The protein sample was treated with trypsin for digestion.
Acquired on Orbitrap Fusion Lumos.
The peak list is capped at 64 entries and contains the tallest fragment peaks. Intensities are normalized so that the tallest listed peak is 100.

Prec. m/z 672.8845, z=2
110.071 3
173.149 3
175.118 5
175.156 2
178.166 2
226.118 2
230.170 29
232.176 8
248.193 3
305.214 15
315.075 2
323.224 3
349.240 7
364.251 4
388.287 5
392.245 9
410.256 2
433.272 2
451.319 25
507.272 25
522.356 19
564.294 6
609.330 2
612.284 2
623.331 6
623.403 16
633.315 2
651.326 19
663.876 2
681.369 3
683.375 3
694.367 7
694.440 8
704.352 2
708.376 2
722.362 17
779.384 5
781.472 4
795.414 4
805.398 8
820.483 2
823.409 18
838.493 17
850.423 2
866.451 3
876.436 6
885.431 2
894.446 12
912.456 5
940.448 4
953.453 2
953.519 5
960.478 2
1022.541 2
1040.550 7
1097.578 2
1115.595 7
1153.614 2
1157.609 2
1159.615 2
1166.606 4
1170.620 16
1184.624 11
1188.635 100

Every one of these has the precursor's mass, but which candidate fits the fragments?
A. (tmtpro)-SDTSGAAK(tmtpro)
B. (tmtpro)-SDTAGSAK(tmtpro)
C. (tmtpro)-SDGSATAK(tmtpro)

Choice C ((tmtpro)-SDGSATAK(tmtpro)).

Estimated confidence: 0.99
Explained peaks: 451.319 is y1, 522.356 is y2, 623.403 is y3, 694.440 is y4, 781.472 is y5, 838.493 is y6, 953.519 is y7, 392.245 is b1, 507.272 is b2, 564.294 is b3, 651.326 is b4, 722.362 is b5, 823.409 is b6, 894.446 is b7, 820.483 is y6-H2O, 633.315 is b4-H2O, 704.352 is b5-H2O, 805.398 is b6-H2O, 876.436 is b7-H2O, 364.251 is a1, 623.331 is a4, 694.367 is a5, 795.414 is a6, 866.451 is a7, 663.876 is precursor-H2O^2+, 305.214 is whole tag